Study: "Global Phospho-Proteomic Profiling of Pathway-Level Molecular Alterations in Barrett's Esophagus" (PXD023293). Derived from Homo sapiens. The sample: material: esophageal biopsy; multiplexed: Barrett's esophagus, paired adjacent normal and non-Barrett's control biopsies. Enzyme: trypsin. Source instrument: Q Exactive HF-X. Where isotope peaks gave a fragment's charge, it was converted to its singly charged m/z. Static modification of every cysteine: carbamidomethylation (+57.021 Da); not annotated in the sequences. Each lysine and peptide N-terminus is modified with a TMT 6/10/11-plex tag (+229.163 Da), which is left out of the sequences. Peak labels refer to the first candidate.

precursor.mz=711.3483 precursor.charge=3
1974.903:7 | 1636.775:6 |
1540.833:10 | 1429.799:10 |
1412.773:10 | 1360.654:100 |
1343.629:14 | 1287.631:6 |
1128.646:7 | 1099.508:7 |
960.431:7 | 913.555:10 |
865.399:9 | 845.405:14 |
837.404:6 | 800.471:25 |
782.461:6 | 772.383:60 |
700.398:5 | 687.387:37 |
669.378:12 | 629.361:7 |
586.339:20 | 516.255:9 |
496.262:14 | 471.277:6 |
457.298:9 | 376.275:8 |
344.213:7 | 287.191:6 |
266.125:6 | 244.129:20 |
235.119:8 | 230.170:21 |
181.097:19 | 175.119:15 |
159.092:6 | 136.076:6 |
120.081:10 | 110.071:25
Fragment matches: imm H = 110.071 | imm F = 120.081 | imm Y = 136.076 | imm W = 159.092 | y1 = 175.119 | tag ion = 230.170 | internal PH = 235.119 | b1 = 287.191 | b3 = 471.277 | y4 = 496.262 | internal DPFR = 516.255 | b5 = 772.383 | y6 = 845.405 | internal PFRDWY = 865.399 | y7 = 960.431 | y8-NH3 = 1099.508 | b9 = 1287.631 | y10-NH3 = 1343.629 | y10 = 1360.654 | b11 = 1636.775
Ranked matches: {"GPSWDPFRDWYPHSR": 0.99}
PTMs: only the fixed ones
Formula: C97[13C]4H135N26[15N]O25
Monoisotopic mass: 2131.0227 Da
Matched intensity: 59%
Bond coverage: 7 of 14
Order taken from the database: P2-S3, W4-D5, P6-R8, W10-Y11, P12-S14